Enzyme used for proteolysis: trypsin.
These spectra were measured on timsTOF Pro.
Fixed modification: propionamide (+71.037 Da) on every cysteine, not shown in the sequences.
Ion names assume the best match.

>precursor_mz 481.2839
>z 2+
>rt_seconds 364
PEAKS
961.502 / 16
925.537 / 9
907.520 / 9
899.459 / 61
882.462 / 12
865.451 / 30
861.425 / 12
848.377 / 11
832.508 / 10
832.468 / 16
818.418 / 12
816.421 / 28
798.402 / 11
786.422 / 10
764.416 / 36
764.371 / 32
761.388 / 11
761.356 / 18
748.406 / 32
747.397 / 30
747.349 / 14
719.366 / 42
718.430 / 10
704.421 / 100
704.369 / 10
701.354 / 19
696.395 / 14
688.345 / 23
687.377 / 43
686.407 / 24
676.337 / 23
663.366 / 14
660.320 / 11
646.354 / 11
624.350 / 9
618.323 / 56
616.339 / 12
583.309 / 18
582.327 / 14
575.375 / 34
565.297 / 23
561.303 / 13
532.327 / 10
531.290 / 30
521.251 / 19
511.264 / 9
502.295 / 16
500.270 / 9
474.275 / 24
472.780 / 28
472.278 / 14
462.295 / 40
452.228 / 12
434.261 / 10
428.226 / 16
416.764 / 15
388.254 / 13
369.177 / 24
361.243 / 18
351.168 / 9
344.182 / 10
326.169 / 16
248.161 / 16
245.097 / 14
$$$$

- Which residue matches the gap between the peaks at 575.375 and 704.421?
  The gap comes to 129.046. The residue that fits is glutamate (E), residue mass 129.043.

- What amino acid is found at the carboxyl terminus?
  It is lysine (K).

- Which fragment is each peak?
    248.161 y2
  361.243 y3
  462.295 y4
  575.375 y5
  704.421 y6
  832.508 y7
  416.764 y7²⁺
  500.270 b4
  686.407 y6-H2O
  369.177 b3-H2O
  583.309 b5-H2O
  696.395 b6-H2O
  472.278 precursor-H2O²⁺
  326.169 internal-EIT-H2O
  344.182 internal-EIT

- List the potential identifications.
  EKEITITK (99%)

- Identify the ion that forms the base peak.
  What appears at m/z 704.421 is y6, namely the last 6 residues (EITITK), charge 1+.